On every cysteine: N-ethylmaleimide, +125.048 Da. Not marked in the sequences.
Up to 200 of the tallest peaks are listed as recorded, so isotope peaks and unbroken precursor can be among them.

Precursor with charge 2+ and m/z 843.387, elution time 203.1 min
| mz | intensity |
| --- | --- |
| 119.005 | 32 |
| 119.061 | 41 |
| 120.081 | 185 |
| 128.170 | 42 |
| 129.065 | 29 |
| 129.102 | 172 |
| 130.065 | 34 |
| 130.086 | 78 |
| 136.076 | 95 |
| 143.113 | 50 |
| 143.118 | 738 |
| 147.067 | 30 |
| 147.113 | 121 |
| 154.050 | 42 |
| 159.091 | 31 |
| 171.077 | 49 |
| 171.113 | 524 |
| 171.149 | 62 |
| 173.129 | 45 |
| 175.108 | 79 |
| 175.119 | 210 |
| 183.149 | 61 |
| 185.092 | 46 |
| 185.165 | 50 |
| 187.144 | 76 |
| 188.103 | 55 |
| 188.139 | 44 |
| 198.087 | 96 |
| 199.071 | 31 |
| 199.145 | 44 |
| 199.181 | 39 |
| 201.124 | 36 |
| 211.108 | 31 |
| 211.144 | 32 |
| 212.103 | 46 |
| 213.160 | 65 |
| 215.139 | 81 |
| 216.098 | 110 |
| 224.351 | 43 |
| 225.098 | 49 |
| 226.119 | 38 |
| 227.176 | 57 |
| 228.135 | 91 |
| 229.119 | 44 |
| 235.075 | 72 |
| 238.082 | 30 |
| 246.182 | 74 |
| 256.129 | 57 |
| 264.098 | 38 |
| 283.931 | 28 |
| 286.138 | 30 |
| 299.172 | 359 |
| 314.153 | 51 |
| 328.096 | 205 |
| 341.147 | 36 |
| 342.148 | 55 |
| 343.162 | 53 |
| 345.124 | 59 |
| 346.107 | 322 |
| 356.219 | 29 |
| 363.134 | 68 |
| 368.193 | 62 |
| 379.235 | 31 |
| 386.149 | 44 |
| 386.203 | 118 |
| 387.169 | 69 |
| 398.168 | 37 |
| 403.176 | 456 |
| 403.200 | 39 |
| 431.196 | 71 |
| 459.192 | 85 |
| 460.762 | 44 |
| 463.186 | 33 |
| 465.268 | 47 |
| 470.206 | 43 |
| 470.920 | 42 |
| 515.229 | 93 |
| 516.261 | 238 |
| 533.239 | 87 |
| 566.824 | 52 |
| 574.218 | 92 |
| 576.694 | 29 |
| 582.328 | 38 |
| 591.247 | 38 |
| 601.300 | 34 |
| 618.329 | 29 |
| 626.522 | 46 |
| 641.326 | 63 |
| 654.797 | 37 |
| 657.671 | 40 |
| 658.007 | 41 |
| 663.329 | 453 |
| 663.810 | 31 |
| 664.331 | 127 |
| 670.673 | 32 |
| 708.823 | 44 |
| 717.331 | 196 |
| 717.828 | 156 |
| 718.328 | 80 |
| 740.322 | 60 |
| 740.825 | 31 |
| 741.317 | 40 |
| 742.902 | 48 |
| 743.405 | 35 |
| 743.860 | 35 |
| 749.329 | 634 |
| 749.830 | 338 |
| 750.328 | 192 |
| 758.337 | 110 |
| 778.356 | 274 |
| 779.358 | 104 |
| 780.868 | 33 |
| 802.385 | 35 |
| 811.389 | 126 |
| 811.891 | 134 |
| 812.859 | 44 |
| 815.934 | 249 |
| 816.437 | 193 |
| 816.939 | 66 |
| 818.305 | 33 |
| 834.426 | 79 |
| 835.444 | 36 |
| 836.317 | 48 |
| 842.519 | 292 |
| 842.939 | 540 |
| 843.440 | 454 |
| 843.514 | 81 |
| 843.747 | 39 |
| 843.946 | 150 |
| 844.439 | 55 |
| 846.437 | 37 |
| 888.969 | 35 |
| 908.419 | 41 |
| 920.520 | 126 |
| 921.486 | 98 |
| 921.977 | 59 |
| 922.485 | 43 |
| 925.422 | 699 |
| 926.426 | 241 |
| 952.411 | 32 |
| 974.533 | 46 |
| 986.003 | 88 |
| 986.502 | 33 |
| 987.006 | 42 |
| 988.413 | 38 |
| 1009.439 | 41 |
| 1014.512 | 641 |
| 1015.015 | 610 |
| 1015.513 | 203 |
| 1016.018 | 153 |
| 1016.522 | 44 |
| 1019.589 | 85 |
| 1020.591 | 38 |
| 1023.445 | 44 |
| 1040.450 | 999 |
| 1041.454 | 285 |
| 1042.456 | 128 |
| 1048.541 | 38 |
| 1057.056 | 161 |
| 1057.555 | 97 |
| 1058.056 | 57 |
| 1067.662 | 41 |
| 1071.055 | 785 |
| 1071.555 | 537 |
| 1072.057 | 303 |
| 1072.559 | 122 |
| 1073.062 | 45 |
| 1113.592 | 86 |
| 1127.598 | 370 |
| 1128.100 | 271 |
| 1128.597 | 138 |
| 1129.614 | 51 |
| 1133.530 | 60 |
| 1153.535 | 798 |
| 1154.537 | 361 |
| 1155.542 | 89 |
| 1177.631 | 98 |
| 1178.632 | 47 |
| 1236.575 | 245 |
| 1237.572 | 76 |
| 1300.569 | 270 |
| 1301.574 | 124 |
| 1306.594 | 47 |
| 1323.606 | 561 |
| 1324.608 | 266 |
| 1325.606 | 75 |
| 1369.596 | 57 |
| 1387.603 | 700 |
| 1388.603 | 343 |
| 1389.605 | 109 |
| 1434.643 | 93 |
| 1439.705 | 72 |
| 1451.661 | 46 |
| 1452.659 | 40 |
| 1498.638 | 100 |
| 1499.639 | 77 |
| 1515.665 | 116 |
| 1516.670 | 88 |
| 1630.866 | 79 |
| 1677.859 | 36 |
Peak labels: 175.119 is y1 +R, 403.176 is y2 +C, 516.261 is y3 +I, 663.329 is y4 +F, 778.356 is y5 +D, 925.422 is y6 +F, 1040.450 is y7 +D, 1153.535 is y8 +L, 1300.569 is y9 +M[Oxidation], 1387.603 is y10 +S, 1515.665 is y11 +Q, 758.337 is y11++, 171.113 is b2 +AV, 299.172 is b3 +Q, 386.203 is b4 +S, 533.239 is b5 +M[Oxidation], 908.419 is b8 +LDF, 1023.445 is b9 +D, 386.149 is y2-NH3, 1236.575 is y9-CH4SO, 1323.606 is y10-CH4SO, 1369.596 is y10-H2O, 1451.661 is y11-CH4SO, 1498.638 is y11-NH3, 749.329 is y11-H2O++, 368.193 is b4-H2O, 515.229 is b5-H2O, 582.328 is b6-CH4SO, 143.118 is a2, 811.389 is prec-CH4SO++, 188.103 is int. QS-CO, 198.087 is int. QS-H2O, 201.124 is int. LD-CO, 216.098 is int. QS, 228.135 is int. VQ, 229.119 is int. LD, 235.075 is int. SM[Oxidation], 314.153 is int. IC-CO, 342.148 is int. IC, 345.124 is int. QSM[Oxidation]-H2O, 363.134 is int. QSM[Oxidation], 463.186 is int. SM[Oxidation]LD, 120.081 is immonium F, 664.331 is y4 M+1, 749.830 is y11-H2O++ M+1, 750.328 is y11-H2O++ M+2, 779.358 is y5 M+1, 811.891 is prec-CH4SO++ M+1, 926.426 is y6 M+1, 1041.454 is y7 M+1, 1042.456 is y7 M+2, 1154.537 is y8 M+1, 1155.542 is y8 M+2, 1237.572 is y9-CH4SO M+1, 1301.574 is y9 M+1, 1324.608 is y10-CH4SO M+1, 1325.606 is y10-CH4SO M+2, 1388.603 is y10 M+1, 1389.605 is y10 M+2, 1452.659 is y11-CH4SO M+1, 1499.639 is y11-NH3 M+1, 1516.670 is y11 M+1
Shortlist:
  AVQSM[Oxidation]LDFDFICR, probability 99%
Monoisotopic mass: 1684.7589 Da
Neutral mass: 1684.759 Da

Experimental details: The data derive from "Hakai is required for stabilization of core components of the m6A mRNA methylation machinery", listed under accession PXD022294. This one is from Drosophila melanogaster. Sample details: strain: S2R+; material: cells; genotype: control knockdown (lacZ dsRNA). The proteins had been digested by trypsin. Acquired on Q Exactive Plus with HCD.